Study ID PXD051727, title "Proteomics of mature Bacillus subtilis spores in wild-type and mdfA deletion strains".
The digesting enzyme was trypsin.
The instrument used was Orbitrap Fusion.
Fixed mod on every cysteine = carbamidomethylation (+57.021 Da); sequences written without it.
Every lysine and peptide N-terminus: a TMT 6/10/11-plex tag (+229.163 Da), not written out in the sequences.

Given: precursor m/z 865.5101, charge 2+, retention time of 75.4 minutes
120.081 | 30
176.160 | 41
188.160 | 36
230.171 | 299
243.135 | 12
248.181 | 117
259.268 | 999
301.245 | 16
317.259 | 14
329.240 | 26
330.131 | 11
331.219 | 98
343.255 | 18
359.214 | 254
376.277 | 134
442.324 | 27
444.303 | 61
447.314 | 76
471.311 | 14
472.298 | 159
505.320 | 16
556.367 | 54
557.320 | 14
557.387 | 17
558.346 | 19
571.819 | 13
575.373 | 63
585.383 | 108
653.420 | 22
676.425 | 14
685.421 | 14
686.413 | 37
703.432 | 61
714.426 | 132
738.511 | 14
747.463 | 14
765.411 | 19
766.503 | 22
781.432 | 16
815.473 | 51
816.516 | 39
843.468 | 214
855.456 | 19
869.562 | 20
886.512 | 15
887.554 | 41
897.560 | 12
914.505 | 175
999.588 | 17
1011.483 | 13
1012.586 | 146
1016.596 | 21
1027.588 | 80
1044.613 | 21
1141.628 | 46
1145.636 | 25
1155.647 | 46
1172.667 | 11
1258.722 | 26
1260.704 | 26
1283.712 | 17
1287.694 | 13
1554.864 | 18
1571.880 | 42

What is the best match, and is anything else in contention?
EILEEALQQAK (prob. 0.99)

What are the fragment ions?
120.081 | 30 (none)
176.160 | 41 (none)
188.160 | 36 (none)
230.171 | 299 (cleaved tag)
243.135 | 12 (internal LE)
248.181 | 117 (none)
259.268 | 999 (none)
301.245 | 16 (none)
317.259 | 14 (none)
329.240 | 26 (none)
330.131 | 11 (internal EEA)
331.219 | 98 (a1+)
343.255 | 18 (none)
359.214 | 254 (b1+)
376.277 | 134 (y1+)
442.324 | 27 (none)
444.303 | 61 (a2+)
447.314 | 76 (y2+)
471.311 | 14 (none)
472.298 | 159 (b2+)
505.320 | 16 (none)
556.367 | 54 (none)
557.320 | 14 (none)
557.387 | 17 (a3+)
558.346 | 19 (y3-NH3+)
571.819 | 13 (none)
575.373 | 63 (y3+)
585.383 | 108 (b3+)
653.420 | 22 (none)
676.425 | 14 (none)
685.421 | 14 (y4-H2O+)
686.413 | 37 (y10++)
703.432 | 61 (y4+)
714.426 | 132 (b4+)
738.511 | 14 (none)
747.463 | 14 (none)
765.411 | 19 (none)
766.503 | 22 (none)
781.432 | 16 (none)
815.473 | 51 (a5+)
816.516 | 39 (y5+)
843.468 | 214 (b5+)
855.456 | 19 (none)
869.562 | 20 (none)
886.512 | 15 (a6+)
887.554 | 41 (y6+)
897.560 | 12 (none)
914.505 | 175 (b6+)
999.588 | 17 (none)
1011.483 | 13 (none)
1012.586 | 146 (none)
1016.596 | 21 (y7+)
1027.588 | 80 (b7+)
1044.613 | 21 (none)
1141.628 | 46 (none)
1145.636 | 25 (y8+)
1155.647 | 46 (b8+)
1172.667 | 11 (none)
1258.722 | 26 (y9+)
1260.704 | 26 (none)
1283.712 | 17 (b9+)
1287.694 | 13 (none)
1554.864 | 18 (none)
1571.880 | 42 (none)

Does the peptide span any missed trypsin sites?
Count: 0.

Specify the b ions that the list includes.
b1, b2, b3, b4, b5, b6, b7, b8 and b9.

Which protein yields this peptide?
Polyribonucleotide nucleotidyltransferase (pnp, P50849), residues 518 to 528.